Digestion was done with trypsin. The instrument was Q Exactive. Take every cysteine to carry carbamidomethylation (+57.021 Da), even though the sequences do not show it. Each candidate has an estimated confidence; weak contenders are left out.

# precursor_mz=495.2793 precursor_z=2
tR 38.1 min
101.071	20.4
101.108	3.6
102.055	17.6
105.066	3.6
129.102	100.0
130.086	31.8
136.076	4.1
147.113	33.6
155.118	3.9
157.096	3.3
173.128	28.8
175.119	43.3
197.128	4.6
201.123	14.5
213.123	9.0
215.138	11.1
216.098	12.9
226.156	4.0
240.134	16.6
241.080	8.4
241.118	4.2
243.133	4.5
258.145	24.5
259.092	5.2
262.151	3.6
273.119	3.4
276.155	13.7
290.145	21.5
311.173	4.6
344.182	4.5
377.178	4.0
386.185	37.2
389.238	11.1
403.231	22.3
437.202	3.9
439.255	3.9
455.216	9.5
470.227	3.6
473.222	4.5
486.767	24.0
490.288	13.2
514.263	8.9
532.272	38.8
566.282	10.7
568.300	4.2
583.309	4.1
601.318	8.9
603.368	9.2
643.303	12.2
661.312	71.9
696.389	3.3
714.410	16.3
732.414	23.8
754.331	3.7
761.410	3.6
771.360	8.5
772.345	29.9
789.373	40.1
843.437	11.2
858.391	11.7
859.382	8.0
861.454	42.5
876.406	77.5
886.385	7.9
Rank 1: KEELTLEK (secure, 99%)
Error: -0.0 ppm
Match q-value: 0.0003
Neutral mass: 988.544 Da
Order not fixed by the main ion series: none
Matched peaks:
mz,ion
101.108,a1+
102.055,imm E
129.102,y1-H2O+
130.086,y1-NH3+
147.113,y1+
240.134,b2-H2O+
241.118,b2-NH3+
258.145,b2+
276.155,y2+
344.182,internal ELT
389.238,y3+
473.222,internal EELT
486.767,parent-NH3++
490.288,y4+
583.309,b5-H2O+
601.318,b5+
603.368,y5+
696.389,b6-H2O+
714.410,b6+
732.414,y6+
843.437,b7+
861.454,y7+